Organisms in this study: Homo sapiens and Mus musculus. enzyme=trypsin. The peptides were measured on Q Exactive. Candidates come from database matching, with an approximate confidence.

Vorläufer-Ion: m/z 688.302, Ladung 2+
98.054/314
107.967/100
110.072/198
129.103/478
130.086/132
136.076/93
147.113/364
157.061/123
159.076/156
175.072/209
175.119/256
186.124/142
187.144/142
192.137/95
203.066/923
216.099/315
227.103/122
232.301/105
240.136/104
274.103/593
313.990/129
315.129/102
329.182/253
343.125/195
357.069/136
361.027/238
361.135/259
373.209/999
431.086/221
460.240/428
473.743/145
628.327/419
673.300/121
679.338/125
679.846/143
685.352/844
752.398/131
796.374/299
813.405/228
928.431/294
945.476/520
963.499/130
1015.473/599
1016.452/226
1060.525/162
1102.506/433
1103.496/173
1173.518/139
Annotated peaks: y1 +K (147.11), y3 +PE (373.21), y4 +S (460.24), y6 +PA (628.33), y7 +G (685.35), y8 +Q (813.41), y9 +D (928.43), y10 +S (1015.47), y11 +S (1102.51), b2 +SD (203.07), b3 +A (274.10), b4 +S (361.14), y1-H2O (129.10), y1-NH3 (130.09), y8-NH3 (796.37), b4-H2O (343.13), a2 (175.07), internal AS (159.08), internal PE (227.10)
Possible sequences:
- SDASSDQGPASPEK [99%]
Modified residues: none; Elemental formula: C54H86N16O26; Calculated monoisotopic mass: 1374.5899 Da; Intensity explained: 61%; Protein: Bridge-like lipid transfer protein family member 3A (BLTP3A, Q6BDS2); Taxon: Homo sapiens